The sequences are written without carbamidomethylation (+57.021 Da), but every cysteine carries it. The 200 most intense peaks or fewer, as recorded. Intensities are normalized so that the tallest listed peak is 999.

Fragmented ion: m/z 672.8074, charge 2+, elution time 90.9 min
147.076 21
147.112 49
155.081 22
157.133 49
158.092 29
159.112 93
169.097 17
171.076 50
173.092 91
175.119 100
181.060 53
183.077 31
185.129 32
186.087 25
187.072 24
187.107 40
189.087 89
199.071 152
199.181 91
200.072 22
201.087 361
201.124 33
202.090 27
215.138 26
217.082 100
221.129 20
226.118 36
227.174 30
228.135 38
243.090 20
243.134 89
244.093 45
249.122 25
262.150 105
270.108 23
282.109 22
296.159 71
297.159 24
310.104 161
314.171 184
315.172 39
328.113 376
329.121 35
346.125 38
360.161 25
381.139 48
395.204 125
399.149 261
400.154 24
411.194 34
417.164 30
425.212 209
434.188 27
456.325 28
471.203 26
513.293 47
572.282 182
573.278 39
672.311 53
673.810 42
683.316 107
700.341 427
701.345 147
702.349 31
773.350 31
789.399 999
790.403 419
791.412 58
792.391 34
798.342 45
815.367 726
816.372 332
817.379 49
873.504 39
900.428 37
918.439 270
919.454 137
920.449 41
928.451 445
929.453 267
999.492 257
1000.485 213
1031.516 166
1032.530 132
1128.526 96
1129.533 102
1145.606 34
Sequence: ESEALDQFYSR (confident, 99%)
Modified residues: none | Formula: C58H85N15O22 | Matched intensity: 58% | Bonds covered: 9 of 10 | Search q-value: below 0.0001 | Protein match: Uncharacterized protein (B9G79_10575, A0A1Z3N978) | Location: 393-403 | Species: Bdellovibrio bacteriovorus | Order not fixed by the main ion series: E1-S2
Peak identities:
- internal-AL-CO, 157.133
- y(1)-NH3, 158.092
- internal-EA-CO, 173.092
- y(1), 175.119
- internal-EA-H2O, 183.077
- internal-AL, 185.129
- a(2), 189.087
- b(2)-H2O, 199.071
- b(2)-H2O iso1, 200.072
- internal-EA, 201.087
- internal-EA iso1, 202.090
- b(2), 217.082
- internal-DQ, 244.093
- y(2), 262.150
- internal-EAL-H2O, 296.159
- internal-EAL-H2O iso1, 297.159
- internal-EAL, 314.171
- internal-EAL iso1, 315.172
- b(3)-H2O, 328.113
- b(3), 346.125
- b(4)-H2O, 399.149
- b(4)-H2O iso1, 400.154
- b(4), 417.164
- y(3), 425.212
- y(4), 572.282
- y(5)-NH3, 683.316
- y(5), 700.341
- y(5) iso1, 701.345
- y(5) iso2, 702.349
- y(6)-NH3, 798.342
- y(6), 815.367
- y(6) iso1, 816.372
- y(6) iso2, 817.379
- y(7), 928.451
- y(7) iso1, 929.453
- y(8), 999.492
- y(9), 1128.526
- y(9) iso1, 1129.533

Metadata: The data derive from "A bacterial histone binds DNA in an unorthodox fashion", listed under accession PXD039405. Sample conditions: organism: Bdellovibrio bacteriovorus; material: cells; extract: whole cell extract; method: Q Exactive, HCD, 120 min gradient. Protease: trypsin. Fragmentation | HCD.